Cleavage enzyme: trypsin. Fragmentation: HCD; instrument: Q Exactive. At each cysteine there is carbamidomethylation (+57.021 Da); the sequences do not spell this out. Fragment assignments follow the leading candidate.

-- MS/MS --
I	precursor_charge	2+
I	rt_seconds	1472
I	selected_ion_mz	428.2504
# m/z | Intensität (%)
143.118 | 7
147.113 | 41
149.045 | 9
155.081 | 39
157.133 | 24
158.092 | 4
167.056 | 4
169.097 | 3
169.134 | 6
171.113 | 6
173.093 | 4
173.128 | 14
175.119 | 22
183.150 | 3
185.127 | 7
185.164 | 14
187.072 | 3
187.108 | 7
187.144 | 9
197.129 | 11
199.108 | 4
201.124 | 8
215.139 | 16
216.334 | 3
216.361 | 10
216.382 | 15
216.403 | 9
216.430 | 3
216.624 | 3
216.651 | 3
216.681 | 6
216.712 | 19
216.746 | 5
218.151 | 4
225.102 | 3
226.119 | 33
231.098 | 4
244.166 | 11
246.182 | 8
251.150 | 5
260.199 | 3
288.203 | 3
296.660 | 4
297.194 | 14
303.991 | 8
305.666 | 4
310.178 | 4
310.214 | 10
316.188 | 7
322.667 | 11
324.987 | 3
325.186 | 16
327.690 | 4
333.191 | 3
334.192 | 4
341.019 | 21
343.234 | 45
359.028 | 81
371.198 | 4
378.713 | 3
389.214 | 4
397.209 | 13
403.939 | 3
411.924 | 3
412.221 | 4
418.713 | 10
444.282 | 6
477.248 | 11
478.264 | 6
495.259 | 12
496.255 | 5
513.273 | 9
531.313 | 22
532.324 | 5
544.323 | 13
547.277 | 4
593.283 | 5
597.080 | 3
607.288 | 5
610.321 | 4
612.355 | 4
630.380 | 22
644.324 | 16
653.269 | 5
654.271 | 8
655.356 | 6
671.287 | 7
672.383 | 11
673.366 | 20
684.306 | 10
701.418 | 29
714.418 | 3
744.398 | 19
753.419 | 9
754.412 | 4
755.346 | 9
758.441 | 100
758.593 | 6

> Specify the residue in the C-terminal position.
Lysine (K)

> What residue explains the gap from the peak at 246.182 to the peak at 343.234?
The difference is 97.052, which corresponds to proline (P), residue mass 97.053.

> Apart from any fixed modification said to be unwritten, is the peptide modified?
No, nothing to report.

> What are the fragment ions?
m/z 147.113: y1 +K
m/z 246.182: y2 +V
m/z 343.234: y3 +P
m/z 444.282: y4 +T
m/z 531.313: y5 +S
m/z 630.380: y6 +V
m/z 701.418: y7 +A
m/z 758.441: y8 +G
m/z 155.081: b2 +PG
m/z 226.119: b3 +A
m/z 325.186: b4 +V
m/z 412.221: b5 +S
m/z 610.321: b7 +TP
m/z 495.259: b6-18
m/z 297.194: a4

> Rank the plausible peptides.
PGAVSTPVK [probable]